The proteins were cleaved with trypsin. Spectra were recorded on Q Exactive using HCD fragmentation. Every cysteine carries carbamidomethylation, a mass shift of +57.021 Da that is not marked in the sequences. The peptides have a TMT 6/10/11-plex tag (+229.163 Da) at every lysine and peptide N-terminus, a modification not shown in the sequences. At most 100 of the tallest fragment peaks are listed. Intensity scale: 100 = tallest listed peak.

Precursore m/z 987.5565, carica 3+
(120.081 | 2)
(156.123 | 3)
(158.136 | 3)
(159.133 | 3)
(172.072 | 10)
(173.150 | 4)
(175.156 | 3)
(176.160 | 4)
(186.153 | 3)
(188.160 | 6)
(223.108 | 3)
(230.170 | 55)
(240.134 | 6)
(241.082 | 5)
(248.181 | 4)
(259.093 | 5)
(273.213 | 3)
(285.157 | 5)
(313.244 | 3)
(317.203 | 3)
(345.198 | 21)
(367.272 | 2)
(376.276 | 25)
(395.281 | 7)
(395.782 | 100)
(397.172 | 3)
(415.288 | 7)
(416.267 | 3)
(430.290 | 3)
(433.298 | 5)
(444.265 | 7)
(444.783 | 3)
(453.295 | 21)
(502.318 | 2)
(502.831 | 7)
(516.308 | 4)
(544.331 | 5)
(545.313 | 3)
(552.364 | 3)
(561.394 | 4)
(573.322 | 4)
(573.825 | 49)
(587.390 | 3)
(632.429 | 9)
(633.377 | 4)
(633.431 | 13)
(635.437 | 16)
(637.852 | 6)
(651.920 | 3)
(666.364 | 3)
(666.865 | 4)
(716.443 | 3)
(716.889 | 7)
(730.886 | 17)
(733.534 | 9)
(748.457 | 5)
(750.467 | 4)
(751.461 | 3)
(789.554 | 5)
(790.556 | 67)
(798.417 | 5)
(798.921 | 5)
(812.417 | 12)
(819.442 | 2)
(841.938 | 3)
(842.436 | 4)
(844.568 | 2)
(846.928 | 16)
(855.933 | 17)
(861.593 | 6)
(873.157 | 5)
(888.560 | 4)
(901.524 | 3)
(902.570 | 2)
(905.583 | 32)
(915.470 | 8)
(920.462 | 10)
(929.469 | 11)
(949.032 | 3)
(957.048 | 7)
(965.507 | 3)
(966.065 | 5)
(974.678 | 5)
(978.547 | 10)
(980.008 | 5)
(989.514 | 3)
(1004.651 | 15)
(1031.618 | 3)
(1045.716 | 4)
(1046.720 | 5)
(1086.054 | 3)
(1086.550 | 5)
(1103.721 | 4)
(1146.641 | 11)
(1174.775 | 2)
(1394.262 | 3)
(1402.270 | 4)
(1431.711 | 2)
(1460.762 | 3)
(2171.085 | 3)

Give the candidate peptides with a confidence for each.
1) DVTKEDQGEYSFVVDGKK | very high

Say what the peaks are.
y1 376.276
y2 733.534
y2++ 367.272
y3 790.556
y3++ 395.782
y4 905.583
y4++ 453.295
y5 1004.651
y5++ 502.831
y6 1103.721
y6++ 552.364
b1 345.198
b2 444.265
b3 545.313
b4 902.570
b5 1031.618
b5++ 516.308
b6 1146.641
b6++ 573.825
b7++ 637.852
b8++ 666.364
b9 1460.762
b9++ 730.886
b10++ 812.417
b11++ 855.933
b12++ 929.469
b15 2171.085
b15++ 1086.054
y4-NH3 888.560
y4-NH3++ 444.783
b11-H2O++ 846.928
b12-H2O++ 920.462
a1 317.203
a2 416.267
internal GK 415.288
immonium F 120.081
intact tag 230.170
b8++ iso1 666.865
b15++ iso1 1086.550

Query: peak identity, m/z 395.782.
The peak at m/z 395.782 is assigned to y3++, which represents the last 3 residues (GKK), charge 2+.

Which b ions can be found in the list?
b1, b2, b3, b4, b5, b6, b7, b8, b9, b10, b11, b12 and b15.

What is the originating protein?
Titin (Ttn, A2ASS6), residues 2333 to 2350.

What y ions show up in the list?
y1, y2, y3, y4, y5 and y6.